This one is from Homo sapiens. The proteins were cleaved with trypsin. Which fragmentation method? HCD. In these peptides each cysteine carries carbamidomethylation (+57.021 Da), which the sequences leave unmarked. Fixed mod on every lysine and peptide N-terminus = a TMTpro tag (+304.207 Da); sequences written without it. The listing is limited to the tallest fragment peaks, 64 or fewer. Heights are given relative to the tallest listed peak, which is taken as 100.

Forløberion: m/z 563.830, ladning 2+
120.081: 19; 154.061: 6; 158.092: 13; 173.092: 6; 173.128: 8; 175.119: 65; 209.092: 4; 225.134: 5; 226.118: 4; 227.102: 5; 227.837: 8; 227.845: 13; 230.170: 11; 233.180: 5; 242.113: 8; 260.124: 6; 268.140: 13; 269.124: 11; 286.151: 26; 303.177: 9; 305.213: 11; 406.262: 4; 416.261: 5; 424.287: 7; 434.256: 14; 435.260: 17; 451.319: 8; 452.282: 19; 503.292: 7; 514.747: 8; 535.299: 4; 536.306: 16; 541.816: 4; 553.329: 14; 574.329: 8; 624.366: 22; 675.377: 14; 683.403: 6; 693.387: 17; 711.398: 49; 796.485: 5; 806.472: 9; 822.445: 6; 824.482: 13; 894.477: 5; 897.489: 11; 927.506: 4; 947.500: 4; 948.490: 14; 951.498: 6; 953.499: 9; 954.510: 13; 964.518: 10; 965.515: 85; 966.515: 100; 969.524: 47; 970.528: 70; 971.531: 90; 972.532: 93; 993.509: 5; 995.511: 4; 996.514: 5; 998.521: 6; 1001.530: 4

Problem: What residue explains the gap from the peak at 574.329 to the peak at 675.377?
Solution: Taking the difference yields 101.048, in agreement with threonine (T), residue mass 101.048.

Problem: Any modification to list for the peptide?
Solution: The answer is no.

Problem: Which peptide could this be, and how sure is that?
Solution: FTASIQR
Est. probability: 0.99

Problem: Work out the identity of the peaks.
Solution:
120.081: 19 F immonium; 154.061: 6 n/a; 158.092: 13 y1-NH3; 173.092: 6 n/a; 173.128: 8 n/a; 175.119: 65 y1; 209.092: 4 n/a; 225.134: 5 n/a; 226.118: 4 n/a; 227.102: 5 n/a; 227.837: 8 n/a; 227.845: 13 n/a; 230.170: 11 n/a; 233.180: 5 n/a; 242.113: 8 int. TAS-H2O; 260.124: 6 int. TAS; 268.140: 13 n/a; 269.124: 11 n/a; 286.151: 26 y2-NH3; 303.177: 9 y2; 305.213: 11 whole tag; 406.262: 4 n/a; 416.261: 5 y3; 424.287: 7 a1; 434.256: 14 n/a; 435.260: 17 n/a; 451.319: 8 n/a; 452.282: 19 b1; 503.292: 7 y4; 514.747: 8 n/a; 535.299: 4 n/a; 536.306: 16 n/a; 541.816: 4 n/a; 553.329: 14 b2; 574.329: 8 y5; 624.366: 22 b3; 675.377: 14 y6; 683.403: 6 a4; 693.387: 17 b4-H2O; 711.398: 49 b4; 796.485: 5 a5; 806.472: 9 b5-H2O; 822.445: 6 n/a; 824.482: 13 b5; 894.477: 5 n/a; 897.489: 11 n/a; 927.506: 4 n/a; 947.500: 4 n/a; 948.490: 14 n/a; 951.498: 6 n/a; 953.499: 9 n/a; 954.510: 13 n/a; 964.518: 10 n/a; 965.515: 85 n/a; 966.515: 100 n/a; 969.524: 47 n/a; 970.528: 70 n/a; 971.531: 90 n/a; 972.532: 93 n/a; 993.509: 5 n/a; 995.511: 4 n/a; 996.514: 5 n/a; 998.521: 6 n/a; 1001.530: 4 n/a

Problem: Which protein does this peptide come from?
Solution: Structural maintenance of chromosomes protein 4 (SMC4, Q9NTJ3), residues 821 to 827.

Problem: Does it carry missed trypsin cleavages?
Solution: No.